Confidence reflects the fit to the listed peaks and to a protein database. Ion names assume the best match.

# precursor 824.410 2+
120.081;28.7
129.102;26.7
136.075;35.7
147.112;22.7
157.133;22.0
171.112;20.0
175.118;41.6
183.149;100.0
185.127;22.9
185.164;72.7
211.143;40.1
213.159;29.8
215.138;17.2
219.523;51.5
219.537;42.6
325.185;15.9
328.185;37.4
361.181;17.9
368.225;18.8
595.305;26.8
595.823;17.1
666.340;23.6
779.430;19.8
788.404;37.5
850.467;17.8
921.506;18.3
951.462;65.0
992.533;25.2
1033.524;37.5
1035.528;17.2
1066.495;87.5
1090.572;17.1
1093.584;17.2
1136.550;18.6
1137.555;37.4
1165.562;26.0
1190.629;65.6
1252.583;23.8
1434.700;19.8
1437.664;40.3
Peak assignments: 175.118 (y1 +R) | 361.181 (y3 +GE) | 788.404 (y7) | 951.462 (y8 +Y) | 1066.495 (y9 +D) | 1165.562 (y10 +V) | 1252.583 (y11 +S) | 1437.664 (y14 +GGA) | 211.143 (b2 +PL) | 325.185 (b4 +GG) | 183.149 (a2) | 157.133 (internal AI-CO) | 171.112 (internal LG) | 185.127 (internal AI) | 136.075 (immonium Y)
Top candidate: PLGGASVDYWGAIGER 0.99
Matched intensity: 45% | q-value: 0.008 | Neutral mass: 1646.805 Da | Termini: one end was not made by the enzyme | Order not shown by the fragments: P1-L2, W10-I13, G14-E15

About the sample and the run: Sample details: organism: Homo sapiens; material: ancient dental calculus; protein fraction: insoluble (GuHCl). Digestion protease: trypsin.